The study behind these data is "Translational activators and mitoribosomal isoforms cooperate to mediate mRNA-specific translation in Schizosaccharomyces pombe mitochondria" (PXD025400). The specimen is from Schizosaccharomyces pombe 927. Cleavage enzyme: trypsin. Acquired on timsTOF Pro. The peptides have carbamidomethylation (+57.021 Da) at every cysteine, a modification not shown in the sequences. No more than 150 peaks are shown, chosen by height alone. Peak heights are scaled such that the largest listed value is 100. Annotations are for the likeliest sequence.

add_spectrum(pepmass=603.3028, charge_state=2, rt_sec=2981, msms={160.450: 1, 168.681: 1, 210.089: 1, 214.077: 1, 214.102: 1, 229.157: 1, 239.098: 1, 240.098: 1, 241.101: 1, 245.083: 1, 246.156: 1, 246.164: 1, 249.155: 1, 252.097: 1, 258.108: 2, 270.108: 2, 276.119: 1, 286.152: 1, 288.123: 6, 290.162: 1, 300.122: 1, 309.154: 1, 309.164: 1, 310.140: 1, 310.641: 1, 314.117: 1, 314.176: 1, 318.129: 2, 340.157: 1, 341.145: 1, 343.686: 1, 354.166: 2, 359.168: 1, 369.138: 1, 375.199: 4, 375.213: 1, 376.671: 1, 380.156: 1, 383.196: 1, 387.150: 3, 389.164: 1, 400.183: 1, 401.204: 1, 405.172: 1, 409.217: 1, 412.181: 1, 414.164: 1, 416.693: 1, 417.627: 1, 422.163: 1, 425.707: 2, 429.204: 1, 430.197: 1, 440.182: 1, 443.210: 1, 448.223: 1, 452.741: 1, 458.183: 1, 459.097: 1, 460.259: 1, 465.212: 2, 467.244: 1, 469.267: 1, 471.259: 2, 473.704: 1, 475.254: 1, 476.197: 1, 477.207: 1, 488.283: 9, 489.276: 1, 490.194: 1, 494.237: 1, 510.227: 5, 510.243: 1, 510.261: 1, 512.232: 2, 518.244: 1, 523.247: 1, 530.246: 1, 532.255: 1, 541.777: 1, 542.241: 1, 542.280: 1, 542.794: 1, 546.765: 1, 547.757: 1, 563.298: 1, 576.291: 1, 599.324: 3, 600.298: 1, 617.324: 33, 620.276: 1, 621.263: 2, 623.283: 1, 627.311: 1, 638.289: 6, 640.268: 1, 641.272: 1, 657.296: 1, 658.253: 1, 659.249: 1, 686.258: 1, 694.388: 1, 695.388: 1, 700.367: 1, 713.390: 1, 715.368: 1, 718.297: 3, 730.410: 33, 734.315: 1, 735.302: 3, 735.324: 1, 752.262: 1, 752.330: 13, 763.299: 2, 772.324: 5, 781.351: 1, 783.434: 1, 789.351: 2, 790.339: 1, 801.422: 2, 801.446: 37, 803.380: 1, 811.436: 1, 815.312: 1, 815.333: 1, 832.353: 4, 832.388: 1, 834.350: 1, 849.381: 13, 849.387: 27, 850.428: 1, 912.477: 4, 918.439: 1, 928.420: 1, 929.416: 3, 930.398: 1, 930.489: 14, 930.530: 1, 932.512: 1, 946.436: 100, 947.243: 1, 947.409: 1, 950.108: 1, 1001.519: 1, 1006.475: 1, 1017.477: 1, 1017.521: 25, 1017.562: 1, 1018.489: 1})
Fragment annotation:
246.16  y2 +AR
375.20  y3 +E
488.28  y4 +L
617.32  y5 +E
309.16  y5²⁺
730.41  y6 +L
801.45  y7 +A
930.49  y8 +E
1017.52  y9 +S
276.12  b3 +STS
476.20  b5 +EA
471.26  y4-NH3
600.30  y5-NH3
783.43  y7-H2O
912.48  y8-H2O
258.11  b3-H2O
387.15  b4-H2O
458.18  b5-H2O
318.13  internal-TSE
389.16  internal-TSEA
401.20  internal-SEAL
Possible peptides:
* STSEALELEAR (prob. 0.99)
Calculated mass: 1204.5935 Da; Precursor mass error: -2.1 ppm; Backbone bonds with an ion: 8 of 10; Species: Schizosaccharomyces pombe; Stretches of unproven order: S1-T2, A10-R11
Probable second peptide in the scan: LFPPNQGYDR [z=2] - y4 510.23, y5 638.29, y6 752.33, y7 849.39, y8 946.44